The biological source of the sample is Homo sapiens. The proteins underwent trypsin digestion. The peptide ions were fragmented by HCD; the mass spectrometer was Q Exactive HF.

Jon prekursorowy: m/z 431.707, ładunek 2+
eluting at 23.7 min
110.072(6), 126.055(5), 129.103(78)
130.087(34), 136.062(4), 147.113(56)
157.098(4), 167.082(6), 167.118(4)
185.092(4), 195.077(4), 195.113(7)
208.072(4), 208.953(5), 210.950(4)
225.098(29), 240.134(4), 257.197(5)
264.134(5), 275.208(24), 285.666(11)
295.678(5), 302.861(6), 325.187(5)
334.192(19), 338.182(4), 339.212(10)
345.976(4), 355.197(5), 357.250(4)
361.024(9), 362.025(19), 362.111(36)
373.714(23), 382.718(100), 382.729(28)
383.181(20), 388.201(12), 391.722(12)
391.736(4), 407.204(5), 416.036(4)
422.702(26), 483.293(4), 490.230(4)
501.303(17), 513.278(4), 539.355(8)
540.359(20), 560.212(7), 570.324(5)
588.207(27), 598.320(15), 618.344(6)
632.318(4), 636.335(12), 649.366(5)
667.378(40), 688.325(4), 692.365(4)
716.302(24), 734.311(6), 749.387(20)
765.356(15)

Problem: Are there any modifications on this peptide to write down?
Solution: Yes, the peptide bears phosphorylation on S3.

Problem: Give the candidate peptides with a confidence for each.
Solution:
- PPS(+79.97)PEKK	secure, 98%

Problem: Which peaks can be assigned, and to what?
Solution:
mz,ion
129.10,y1-H2O
130.09,y1-NH3
147.11,y1
167.12,a2
195.11,b2
257.20,y2-H2O
264.13,b3-H3PO4
275.21,y2
285.67,y5-H3PO4^2
334.19,y6-H3PO4^2
355.20,internal PEK
362.11,b3
382.72,parent-H3PO4^2
383.18,y6^2
422.70,parent-H2O^2
483.29,y4-H2O
490.23,b5-H3PO4
501.30,y4
560.21,a5
570.32,y5-H3PO4
588.21,b5
667.38,y6-H3PO4
716.30,b6
765.36,y6

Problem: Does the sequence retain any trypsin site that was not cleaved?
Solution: 1, on the C-terminal side of K6.